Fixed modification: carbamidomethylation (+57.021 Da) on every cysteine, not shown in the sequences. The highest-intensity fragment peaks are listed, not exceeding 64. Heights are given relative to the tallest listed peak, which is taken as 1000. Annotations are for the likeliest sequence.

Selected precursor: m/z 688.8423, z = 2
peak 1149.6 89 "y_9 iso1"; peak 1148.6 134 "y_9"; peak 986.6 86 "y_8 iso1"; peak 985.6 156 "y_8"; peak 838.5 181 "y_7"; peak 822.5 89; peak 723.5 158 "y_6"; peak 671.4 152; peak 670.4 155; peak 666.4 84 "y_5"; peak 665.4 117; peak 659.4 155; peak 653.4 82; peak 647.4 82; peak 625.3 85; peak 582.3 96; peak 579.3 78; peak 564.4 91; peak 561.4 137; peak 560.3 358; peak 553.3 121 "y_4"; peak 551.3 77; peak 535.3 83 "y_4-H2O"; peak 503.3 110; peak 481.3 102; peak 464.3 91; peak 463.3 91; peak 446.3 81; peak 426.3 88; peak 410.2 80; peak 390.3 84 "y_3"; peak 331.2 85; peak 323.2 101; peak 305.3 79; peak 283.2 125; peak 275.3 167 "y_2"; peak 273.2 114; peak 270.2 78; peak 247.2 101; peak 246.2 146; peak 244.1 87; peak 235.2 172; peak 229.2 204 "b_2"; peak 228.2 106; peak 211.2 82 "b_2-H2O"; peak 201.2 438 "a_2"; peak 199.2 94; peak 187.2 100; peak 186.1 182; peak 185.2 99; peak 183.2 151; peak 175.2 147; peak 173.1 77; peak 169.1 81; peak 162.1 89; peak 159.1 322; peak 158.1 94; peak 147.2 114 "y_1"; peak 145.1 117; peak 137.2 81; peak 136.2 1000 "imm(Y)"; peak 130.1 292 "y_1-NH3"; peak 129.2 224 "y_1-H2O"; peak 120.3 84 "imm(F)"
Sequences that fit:
#1 EVYFDGLYDKK: 0.99
Mods: none
Chemical formula: C65H93N13O20
Mass error: +3.0 ppm
Backbone bonds with an ion: 9 of 10
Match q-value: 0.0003
Taxon: Trypanosoma brucei
Neutral mass: 1375.670 Da

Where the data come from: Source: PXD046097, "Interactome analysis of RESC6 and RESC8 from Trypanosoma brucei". The sample comes from Trypanosoma brucei. Conditions of this sample: strain: procyclic form 29-13; material: mitochondrial extract; extract: streptavidin pulldown of biotinylated proteins; genotype: RESC6-TurboID, RESC14 RNAi. Digestion was done with trypsin. Note that the data were acquired on Orbitrap Fusion Lumos with HCD fragmentation. Fragment m/z values are accurate only to about 0.5.